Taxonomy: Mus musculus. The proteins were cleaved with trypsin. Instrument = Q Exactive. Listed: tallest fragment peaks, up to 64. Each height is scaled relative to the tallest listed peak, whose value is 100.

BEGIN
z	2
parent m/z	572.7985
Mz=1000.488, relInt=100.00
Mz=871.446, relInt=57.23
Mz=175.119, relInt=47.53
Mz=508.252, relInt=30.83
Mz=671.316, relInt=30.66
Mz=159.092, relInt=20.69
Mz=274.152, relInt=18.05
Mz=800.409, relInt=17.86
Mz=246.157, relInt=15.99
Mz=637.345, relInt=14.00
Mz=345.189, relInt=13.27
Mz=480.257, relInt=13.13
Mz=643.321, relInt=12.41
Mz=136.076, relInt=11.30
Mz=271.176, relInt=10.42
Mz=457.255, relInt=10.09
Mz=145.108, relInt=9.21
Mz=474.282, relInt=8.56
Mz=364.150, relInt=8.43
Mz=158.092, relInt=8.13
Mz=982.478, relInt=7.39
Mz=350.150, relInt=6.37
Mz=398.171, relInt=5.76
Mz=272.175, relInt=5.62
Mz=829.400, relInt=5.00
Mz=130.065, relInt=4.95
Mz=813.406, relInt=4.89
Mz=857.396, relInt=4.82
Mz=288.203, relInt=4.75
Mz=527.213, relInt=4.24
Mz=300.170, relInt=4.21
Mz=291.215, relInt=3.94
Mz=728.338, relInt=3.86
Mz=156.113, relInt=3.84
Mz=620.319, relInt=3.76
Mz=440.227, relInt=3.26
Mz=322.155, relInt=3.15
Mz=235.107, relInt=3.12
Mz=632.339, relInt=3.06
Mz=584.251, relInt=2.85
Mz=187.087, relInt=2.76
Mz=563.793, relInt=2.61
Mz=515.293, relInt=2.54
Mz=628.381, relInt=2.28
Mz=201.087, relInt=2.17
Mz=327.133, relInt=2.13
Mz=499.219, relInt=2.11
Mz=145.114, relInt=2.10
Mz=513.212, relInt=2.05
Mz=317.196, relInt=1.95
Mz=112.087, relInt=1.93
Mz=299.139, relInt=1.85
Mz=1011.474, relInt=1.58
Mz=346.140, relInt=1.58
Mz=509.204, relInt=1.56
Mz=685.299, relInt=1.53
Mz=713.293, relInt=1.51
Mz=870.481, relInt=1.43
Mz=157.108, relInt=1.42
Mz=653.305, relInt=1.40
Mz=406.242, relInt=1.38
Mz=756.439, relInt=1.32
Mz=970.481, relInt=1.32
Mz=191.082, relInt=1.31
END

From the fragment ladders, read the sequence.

Charge 2+ and m/z 572.7985 put the neutral mass of the precursor at 1143.582 Da.

From a start of water plus a proton (19.018), the y ions read from the C-terminal end:
y1 175.119: +156.101 = R
y2 288.203: +113.084 = L/I
y3 474.282: +186.079 = W
y4 637.345: +163.063 = Y
y5 800.409: +163.064 = Y
y6 871.446: +71.037 = A
Taking the last y ion from MH+ leaves 273.14 = E with the terminal +144.10

b ladder from the N-terminus, baseline proton = 1.007:
b1 274.152: +273.145 = E with the terminal +144.10
b2 345.189: +71.037 = A
b3 508.252: +163.063 = Y
b4 671.316: +163.064 = Y
b5 857.396: +186.080 = W
b6 970.481: +113.085 = L/I
(MH+ - H2O) less the final b ion: 156.10 = R

The peptide assignment is [+144.1021]-EAYYWLR, for which the calculated mass is 1143.583 Da. Note that the steps do not separate L from I.

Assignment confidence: 99%
Annotation: 112.09 = R-NH3 immonium; 136.08 = Y immonium; 145.11 = whole tag; 157.11 = y1-H2O; 158.09 = y1-NH3; 159.09 = W immonium; 175.12 = y1; 235.11 = AY internal; 246.16 = a1; 271.18 = y2-NH3; 272.18 = WL-CO internal; 274.15 = b1; 288.20 = y2; 299.14 = YY-CO internal; 300.17 = WL internal; 317.20 = a2; 322.16 = YW-CO internal; 327.13 = YY internal; 345.19 = b2; 350.15 = YW internal; 398.17 = AYY internal; 457.26 = y3-NH3; 474.28 = y3; 480.26 = a3; 508.25 = b3; 513.21 = YYW internal; 563.79 = parent-H2O²⁺; 584.25 = AYYW internal; 620.32 = y4-NH3; 637.35 = y4; 643.32 = a4; 653.31 = b4-H2O; 671.32 = b4; 800.41 = y5; 829.40 = a5; 857.40 = b5; 871.45 = y6; 970.48 = b6